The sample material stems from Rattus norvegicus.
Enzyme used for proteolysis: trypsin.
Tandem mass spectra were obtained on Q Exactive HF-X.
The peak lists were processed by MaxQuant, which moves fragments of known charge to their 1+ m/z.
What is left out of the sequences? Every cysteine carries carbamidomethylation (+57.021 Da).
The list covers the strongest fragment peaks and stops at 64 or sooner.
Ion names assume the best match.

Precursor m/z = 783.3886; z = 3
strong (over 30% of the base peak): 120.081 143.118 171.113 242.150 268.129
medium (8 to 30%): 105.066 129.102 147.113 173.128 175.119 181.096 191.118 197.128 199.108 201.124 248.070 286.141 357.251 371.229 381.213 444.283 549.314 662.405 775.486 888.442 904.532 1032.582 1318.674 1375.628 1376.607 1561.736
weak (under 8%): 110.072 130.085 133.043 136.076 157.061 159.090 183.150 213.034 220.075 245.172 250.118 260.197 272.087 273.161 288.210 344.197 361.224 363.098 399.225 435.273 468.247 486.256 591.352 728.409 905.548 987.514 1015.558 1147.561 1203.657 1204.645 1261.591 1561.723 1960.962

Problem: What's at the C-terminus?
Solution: Lysine, written K.

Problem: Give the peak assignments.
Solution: H immonium 110.072, F immonium 120.081, y1-H2O 129.102, y1-NH3 130.085, C(cam) immonium 133.043, a2 143.118, y1 147.113, b2 171.113, internal-SI-CO 173.128, internal-PT-H2O 181.096, internal-PT 199.108, internal-SI 201.124, b3 242.150, y2 260.197, internal-PTS-H2O 268.129, internal-PTS 286.141, y3 357.251, internal-PTSI 399.225, y4 444.283, internal-PTSIS 486.256, y5 591.352, y6 728.409, y7 888.442, y8 987.514, y9 1147.561, y10 1261.591, y11 1375.628, y13 1561.723

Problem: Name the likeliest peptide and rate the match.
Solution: GIAFPTSISVNNCVCHFSPLK
Posterior probability: 99%

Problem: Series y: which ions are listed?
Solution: y1, y2, y3, y4, y5, y6, y7, y8, y9, y10, y11 and y13.

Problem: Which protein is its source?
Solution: Proliferation-associated protein 2G4 (Pa2g4, Q6AYD3), residues 73 to 93.